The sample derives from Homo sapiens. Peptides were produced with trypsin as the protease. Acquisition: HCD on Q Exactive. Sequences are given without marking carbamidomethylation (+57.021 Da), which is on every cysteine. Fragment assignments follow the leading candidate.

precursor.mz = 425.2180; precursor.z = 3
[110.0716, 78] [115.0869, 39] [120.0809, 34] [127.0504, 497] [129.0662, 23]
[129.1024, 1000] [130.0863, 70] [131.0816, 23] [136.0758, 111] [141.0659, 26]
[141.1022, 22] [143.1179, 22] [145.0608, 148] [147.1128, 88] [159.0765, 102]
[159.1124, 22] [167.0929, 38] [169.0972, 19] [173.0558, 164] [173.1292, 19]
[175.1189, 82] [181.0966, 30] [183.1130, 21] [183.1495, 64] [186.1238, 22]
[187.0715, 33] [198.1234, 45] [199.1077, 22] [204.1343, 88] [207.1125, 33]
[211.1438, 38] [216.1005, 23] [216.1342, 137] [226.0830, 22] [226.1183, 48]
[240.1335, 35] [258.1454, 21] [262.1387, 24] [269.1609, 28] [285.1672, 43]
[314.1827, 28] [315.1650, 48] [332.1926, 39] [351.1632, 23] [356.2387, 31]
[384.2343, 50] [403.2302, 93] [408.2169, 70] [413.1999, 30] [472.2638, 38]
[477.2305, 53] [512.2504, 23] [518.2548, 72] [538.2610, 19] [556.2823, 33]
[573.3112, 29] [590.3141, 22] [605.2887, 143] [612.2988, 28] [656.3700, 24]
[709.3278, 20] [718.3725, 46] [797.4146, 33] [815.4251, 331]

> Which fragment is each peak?
y1-H2O 129.1024
y1-NH3 130.0863
a2 145.0608
y1 147.1128
b2 173.0558
y2-H2O 186.1238
y2 204.1343
a3 216.1005
b3-H2O 226.0830
y3-H2O 314.1827
y3-NH3 315.1650
y3 332.1926
y4 403.2302
y8²⁺ 408.2169
int PLSD 413.1999
y9²⁺ 472.2638
y5 518.2548
b6-H2O 538.2610
y6 605.2887
int PLSDAQ 612.2988
y7 718.3725
y8-H2O 797.4146
y8 815.4251

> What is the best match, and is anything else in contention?
GDASKPLSDAQGK 0.99

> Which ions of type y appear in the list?
y1, y2, y3, y4, y5, y6, y7, y8 and y9.

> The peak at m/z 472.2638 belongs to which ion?
It is y9²⁺ at m/z 472.2638: the last 9 residues (KPLSDAQGK), charge 2+.

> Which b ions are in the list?
b2.

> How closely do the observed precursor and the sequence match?
Expected m/z 425.2176; deviation +0.9 ppm.